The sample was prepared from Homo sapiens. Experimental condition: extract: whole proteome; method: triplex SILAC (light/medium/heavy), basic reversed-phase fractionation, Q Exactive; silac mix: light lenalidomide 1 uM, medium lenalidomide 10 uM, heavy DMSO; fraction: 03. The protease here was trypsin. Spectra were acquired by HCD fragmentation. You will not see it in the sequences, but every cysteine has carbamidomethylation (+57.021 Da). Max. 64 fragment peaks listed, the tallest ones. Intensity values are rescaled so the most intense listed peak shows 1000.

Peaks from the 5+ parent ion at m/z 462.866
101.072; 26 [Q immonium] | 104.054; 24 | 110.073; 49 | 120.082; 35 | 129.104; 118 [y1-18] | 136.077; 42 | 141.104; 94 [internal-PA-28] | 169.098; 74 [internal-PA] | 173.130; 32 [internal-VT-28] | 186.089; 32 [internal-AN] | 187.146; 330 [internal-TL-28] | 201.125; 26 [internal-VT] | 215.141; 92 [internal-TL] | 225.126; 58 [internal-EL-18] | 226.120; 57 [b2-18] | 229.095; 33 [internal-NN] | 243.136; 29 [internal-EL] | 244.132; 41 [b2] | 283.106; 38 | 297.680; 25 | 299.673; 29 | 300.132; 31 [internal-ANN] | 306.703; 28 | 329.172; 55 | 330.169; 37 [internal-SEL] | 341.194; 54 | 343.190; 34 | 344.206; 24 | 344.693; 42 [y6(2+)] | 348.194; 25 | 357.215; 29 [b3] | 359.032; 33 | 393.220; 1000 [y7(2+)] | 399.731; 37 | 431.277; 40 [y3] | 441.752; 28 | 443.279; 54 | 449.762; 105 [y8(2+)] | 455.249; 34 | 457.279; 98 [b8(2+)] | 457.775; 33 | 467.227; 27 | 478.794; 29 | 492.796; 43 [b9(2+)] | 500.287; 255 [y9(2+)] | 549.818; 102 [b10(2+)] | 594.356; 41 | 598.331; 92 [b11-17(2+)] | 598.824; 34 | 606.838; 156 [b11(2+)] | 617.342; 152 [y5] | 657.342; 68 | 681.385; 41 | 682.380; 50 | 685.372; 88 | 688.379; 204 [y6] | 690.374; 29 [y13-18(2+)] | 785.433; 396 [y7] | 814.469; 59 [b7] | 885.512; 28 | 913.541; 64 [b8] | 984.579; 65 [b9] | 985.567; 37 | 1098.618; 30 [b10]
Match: DKLKSELVANNVTLPAGEQRK (0.99)
Modified residues: none; Theoretical neutral mass: 2309.2703 Da; Share of listed intensity explained: 78%; Bond coverage: 13 of 20; Source protein: Lamina-associated polypeptide 2, isoform alpha (TMPO, P42166); Residues: 14-34; Observed mass: 2309.294 Da; Order taken from the database: D1-K2, K4-L7, G17-E18, Q19-K21